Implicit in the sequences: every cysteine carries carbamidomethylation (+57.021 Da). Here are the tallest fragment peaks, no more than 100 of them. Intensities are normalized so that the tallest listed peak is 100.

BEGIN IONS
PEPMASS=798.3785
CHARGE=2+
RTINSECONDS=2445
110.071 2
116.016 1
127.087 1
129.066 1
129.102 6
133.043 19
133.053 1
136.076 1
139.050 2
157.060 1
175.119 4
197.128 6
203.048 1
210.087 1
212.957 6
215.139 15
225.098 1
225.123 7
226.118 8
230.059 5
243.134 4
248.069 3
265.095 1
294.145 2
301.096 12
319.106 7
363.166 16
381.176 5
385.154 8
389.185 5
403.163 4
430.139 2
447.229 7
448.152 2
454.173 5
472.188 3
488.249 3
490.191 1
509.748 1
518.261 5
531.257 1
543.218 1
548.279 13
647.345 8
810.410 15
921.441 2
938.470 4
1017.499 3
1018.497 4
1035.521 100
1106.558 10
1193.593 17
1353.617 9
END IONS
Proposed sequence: EICSAPQYVTGGASR
Posterior probability: 99%
Alternatives: none close
Mods: only the fixed ones
Formula: C66H106N20O24S
Calculated monoisotopic mass: 1594.7410 Da
Precursor error: +0.9 ppm
Intensity explained: 83%
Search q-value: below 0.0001
Residues whose order the peaks leave open: E1-I2, G11-S14
Peaks accounted for: 129.066 (internal-GA), 133.043 (imm(C(cam))), 136.076 (imm(Y)), 175.119 (y1), 215.139 (a2), 225.123 (b2-H2O), 226.118 (internal-PQ), 230.059 (internal-CS-H2O), 243.134 (b2), 248.069 (internal-CS), 301.096 (internal-CSA-H2O), 319.106 (internal-CSA), 385.154 (b3-H2O), 389.185 (internal-PQY), 403.163 (b3), 447.229 (y5), 472.188 (b4-H2O), 488.249 (internal-PQYV), 490.191 (b4), 509.748 (y10-NH3^2+), 518.261 (y10^2+), 531.257 (y6-NH3), 543.218 (b5-H2O), 548.279 (y6), 647.345 (y7), 810.410 (y8), 921.441 (y9-NH3), 938.470 (y9), 1017.499 (y10-H2O), 1018.497 (y10-NH3), 1035.521 (y10), 1106.558 (y11), 1193.593 (y12), 1353.617 (y13)

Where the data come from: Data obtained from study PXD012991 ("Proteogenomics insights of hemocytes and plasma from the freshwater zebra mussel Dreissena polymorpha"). Organism: Dreissena polymorpha. Proteins were cut into peptides with trypsin. The instrument was Q Exactive.